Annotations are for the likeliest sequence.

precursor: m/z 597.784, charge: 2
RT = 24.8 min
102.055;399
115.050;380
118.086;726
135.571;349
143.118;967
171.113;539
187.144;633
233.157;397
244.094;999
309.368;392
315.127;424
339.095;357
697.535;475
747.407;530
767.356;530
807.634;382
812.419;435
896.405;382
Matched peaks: 118.09 -> y1; 767.36 -> y7; 115.05 -> b2; 244.09 -> b3; 102.06 -> imm(E)
Matches:
1. GGEIAYDNGSLV (probable)
Modifications: none; Theoretical neutral mass: 1193.5564 Da; Backbone bonds with an ion: 4 of 11; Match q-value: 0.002; Organism: Eubacterium maltosivorans; Neutral mass: 1193.553 Da

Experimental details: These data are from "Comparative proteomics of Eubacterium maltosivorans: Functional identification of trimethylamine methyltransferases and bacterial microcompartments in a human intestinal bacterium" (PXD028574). Sample: Eubacterium maltosivorans. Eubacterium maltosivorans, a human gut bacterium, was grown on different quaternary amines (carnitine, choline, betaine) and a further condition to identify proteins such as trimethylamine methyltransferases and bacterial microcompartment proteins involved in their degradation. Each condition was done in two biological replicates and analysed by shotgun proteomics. Conditions of this sample: material: cells; medium: basal medium with 2.5 g/L peptone and 2.5 g/L yeast extract; treatment: carnitine; dose: 20 mM; time: late exponential phase. Protease: trypsin. Acquisition details: instrument Orbitrap Exploris 480, fragmentation HCD.